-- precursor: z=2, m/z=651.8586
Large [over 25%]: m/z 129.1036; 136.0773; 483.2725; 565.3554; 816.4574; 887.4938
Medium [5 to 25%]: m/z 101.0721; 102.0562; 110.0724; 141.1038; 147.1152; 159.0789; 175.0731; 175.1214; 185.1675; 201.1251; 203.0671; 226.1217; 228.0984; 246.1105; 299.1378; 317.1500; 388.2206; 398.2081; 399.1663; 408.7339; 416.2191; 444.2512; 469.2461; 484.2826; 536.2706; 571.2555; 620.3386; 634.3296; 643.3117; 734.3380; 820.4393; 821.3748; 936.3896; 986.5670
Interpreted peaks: y1 = 175.1214; y4 = 483.2725; y5 = 620.3386; y7 = 816.4574; y7^2+ = 408.7339; y8 = 887.4938; y8^2+ = 444.2512; y9 = 986.5670; b2 = 159.0789; b3 = 246.1105; b4 = 317.1500; b5 = 416.2191; b9 = 820.4393; b3-H2O = 228.0984; b4-H2O = 299.1378; b5-H2O = 398.2081; b6-H2O = 469.2461; immonium H = 110.0724
Match: TGSAVAPVHPPNR (confidence 99%)
Elemental formula: C56H91N19O17
Monoisotopic mass: 1301.6840 Da
Mass error: +14.3 ppm
Explained intensity: 59%
Bond coverage: 8 of 12
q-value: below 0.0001
Taxon: Homo sapiens
Precursor neutral mass: 1301.703 Da

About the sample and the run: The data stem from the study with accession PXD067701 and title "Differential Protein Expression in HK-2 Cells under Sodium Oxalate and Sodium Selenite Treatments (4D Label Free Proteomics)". Sample from Homo sapiens. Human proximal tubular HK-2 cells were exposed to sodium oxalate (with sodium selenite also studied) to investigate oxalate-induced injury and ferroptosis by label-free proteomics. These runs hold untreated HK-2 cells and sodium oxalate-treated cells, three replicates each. Sample details: strain: HK-2; material: cells. The protein sample was treated with trypsin for digestion. The peptide ions were fragmented by HCD; the mass spectrometer was Q Exactive.